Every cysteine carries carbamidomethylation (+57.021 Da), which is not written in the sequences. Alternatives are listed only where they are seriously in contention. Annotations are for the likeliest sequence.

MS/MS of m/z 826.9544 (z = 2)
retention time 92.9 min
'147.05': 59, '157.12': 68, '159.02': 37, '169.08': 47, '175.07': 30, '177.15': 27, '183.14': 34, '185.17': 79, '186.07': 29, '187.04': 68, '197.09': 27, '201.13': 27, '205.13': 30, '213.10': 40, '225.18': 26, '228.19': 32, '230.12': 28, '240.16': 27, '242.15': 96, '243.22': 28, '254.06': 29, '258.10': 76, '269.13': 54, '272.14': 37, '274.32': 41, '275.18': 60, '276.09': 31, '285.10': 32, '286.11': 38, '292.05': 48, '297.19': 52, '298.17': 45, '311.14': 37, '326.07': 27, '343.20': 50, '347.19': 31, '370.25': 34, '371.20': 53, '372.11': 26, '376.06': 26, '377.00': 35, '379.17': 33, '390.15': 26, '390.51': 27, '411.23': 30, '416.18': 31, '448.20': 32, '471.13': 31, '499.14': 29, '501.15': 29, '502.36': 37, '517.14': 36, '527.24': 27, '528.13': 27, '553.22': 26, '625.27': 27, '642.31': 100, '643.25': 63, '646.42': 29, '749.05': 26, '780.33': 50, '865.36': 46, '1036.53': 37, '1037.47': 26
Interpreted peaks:
ion	m/z
y1	147.05
y2	275.18
y5	502.36
y8^2	411.23
y11	1036.53
b2	185.17
b3	242.15
b4	371.20
a2	157.12
a7	646.42
y11 isotope	1037.47
Interpretation: LAGEVFGSAATFGAVKK 0.99
Elemental formula: C76H121N19O22
Calculated monoisotopic mass: 1651.8934 Da
Backbone bonds with an ion: 8 of 16
From protein: 3-dehydroquinate dehydratase (aroD, Q8X5X7)
Residues: 214-230
Organism: Escherichia coli
Neutral mass: 1651.894 Da
Stretches of unproven order: L1-A2, V5-F6, G7-A9, A10-F12, G13-V15

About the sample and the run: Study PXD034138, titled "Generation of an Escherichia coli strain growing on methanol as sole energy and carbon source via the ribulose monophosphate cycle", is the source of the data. The sample was sourced from Escherichia coli. The sample: material: cells. Peptides were produced with trypsin as the protease. Tandem mass spectra were obtained on Orbitrap Fusion Lumos. Fragment masses are of low resolution, good to about 0.5 m/z.